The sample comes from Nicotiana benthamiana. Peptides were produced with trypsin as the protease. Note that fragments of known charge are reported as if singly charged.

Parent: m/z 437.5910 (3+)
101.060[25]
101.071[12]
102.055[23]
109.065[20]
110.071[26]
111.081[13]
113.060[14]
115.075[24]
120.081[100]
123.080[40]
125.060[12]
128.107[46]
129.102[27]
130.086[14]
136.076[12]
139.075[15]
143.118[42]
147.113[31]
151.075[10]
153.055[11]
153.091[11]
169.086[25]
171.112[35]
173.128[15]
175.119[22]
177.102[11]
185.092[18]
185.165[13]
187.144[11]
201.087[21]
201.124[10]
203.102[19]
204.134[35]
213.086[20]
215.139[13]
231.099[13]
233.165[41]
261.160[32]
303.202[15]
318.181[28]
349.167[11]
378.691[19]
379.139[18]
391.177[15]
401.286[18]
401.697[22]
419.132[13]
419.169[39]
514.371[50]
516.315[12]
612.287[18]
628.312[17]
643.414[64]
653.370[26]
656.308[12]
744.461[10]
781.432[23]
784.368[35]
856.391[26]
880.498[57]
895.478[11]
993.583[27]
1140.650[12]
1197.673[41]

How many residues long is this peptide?
It contains 12 residues.

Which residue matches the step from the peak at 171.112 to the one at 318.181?
The step is 147.069; phenylalanine (F) has residue mass 147.068 and matches it.

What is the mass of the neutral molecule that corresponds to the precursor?
1309.751 Da [(m/z − 1.00728) × 3].

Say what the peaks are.
m/z 147.113: y(1)
m/z 204.134: y(2)
m/z 303.202: y(3)
m/z 516.315: y(5)
m/z 653.370: y(6)
m/z 781.432: y(7)
m/z 880.498: y(8)
m/z 993.583: y(9)
m/z 1140.650: y(10)
m/z 1197.673: y(11)
m/z 171.112: b(2)
m/z 318.181: b(3)
m/z 129.102: y(1)-H2O
m/z 130.086: y(1)-NH3
m/z 143.118: a(2)
m/z 101.071: imm Q
m/z 110.071: imm H
m/z 120.081: imm F

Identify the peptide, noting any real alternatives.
{"LGFIVQHNVVGK": 0.99}

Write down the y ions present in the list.
y1, y2, y3, y5, y6, y7, y8, y9, y10 and y11.

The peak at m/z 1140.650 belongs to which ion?
The ion y(10) accounts for m/z 1140.650: the last 10 residues (FIVQHNVVGK), charge 1+.